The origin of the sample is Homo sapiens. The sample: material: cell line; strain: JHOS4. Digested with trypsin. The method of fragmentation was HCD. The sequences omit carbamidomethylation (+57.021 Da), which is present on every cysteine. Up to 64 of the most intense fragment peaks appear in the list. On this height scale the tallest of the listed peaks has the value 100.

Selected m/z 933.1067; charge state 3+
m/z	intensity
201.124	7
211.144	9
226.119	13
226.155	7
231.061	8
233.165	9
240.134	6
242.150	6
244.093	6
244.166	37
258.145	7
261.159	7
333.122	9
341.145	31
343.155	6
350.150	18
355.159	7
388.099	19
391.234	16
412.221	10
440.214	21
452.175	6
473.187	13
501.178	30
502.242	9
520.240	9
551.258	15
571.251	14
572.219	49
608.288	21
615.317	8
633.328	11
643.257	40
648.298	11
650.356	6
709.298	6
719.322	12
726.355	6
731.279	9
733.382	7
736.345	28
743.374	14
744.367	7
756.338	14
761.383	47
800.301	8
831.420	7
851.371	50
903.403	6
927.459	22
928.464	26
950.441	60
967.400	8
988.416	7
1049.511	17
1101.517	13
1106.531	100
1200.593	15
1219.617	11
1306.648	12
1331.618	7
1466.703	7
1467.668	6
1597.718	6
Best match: IFDGSLQPQDVMCSIGVVDQGCFPK - secure, 99%
Elemental formula: C121H189N31O39S3
Calculated mass: 2796.2921 Da
Error: +2.2 ppm
Explained intensity: 60%
Bonds covered: 17 of 24
Protein: Rho GTPase-activating protein 29 (ARHGAP29, Q52LW3)
Stretches of unproven order: I1-F2, D3-S5, P8-D10, G21-C22, P24-K25
Ions assigned:
internal SL 201.124
internal QP 226.119
y(2)-18 226.155
a(2) 233.165
internal GSL-18 240.134
internal LQ 242.150
internal QD 244.093
y(2) 244.166
internal GSL 258.145
b(2) 261.159
internal PQD 341.145
y(3) 391.234
internal PQDV 440.214
b(5) 520.240
internal PQDVM 571.251
y(5) 608.288
b(6)-18 615.317
b(6) 633.328
y(6)-17 719.322
y(6) 736.345
b(7)-18 743.374
b(7) 761.383
y(7) 851.371
y(8) 950.441
y(9) 1049.511
b(10) 1101.517
y(10) 1106.531
b(11) 1200.593
y(11) 1219.617
y(12) 1306.648
b(12) 1331.618
y(14) 1597.718